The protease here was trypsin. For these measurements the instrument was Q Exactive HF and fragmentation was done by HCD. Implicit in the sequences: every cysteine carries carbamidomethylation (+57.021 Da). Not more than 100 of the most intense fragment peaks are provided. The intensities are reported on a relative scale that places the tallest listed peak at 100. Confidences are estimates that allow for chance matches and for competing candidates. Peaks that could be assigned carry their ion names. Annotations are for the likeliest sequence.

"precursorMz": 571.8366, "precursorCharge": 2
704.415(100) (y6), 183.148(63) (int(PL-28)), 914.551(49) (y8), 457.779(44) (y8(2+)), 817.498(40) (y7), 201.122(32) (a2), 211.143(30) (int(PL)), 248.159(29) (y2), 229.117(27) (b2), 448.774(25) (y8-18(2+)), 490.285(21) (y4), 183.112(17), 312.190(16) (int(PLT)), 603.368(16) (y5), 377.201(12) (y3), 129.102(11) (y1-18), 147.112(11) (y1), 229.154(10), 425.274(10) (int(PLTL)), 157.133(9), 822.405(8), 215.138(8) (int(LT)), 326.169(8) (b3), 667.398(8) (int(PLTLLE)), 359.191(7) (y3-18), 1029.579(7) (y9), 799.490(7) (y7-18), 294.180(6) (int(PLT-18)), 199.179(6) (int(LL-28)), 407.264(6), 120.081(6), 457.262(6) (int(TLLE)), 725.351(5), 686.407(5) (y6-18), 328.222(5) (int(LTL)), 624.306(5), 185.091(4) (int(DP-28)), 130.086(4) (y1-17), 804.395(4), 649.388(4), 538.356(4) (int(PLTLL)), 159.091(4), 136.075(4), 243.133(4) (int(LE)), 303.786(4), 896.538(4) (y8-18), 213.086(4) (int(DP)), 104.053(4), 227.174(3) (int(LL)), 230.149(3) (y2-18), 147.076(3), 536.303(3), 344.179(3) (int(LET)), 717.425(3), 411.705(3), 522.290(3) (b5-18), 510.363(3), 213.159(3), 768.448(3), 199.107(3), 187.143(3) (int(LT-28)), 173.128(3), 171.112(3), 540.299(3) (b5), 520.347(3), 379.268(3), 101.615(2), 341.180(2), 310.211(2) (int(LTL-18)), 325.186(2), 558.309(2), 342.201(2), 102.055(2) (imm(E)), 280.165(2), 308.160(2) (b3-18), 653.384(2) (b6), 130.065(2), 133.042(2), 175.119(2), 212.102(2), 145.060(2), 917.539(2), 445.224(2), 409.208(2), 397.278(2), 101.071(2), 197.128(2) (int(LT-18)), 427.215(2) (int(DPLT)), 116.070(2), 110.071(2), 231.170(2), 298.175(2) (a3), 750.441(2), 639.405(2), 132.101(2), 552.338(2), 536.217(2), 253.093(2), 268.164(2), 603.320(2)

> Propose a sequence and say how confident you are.
LDPLTLLETK
Assignment confidence: secure
Competing matches: none in contention

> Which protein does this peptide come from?
Endophilin-A3-like (LOC116296801, A0A6P8HZC3, Actinia tenebrosa), residues 140 to 149.

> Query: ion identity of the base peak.
m/z: 704.415 | Ion: y6 | Description: the last 6 residues (TLLETK), charge 1+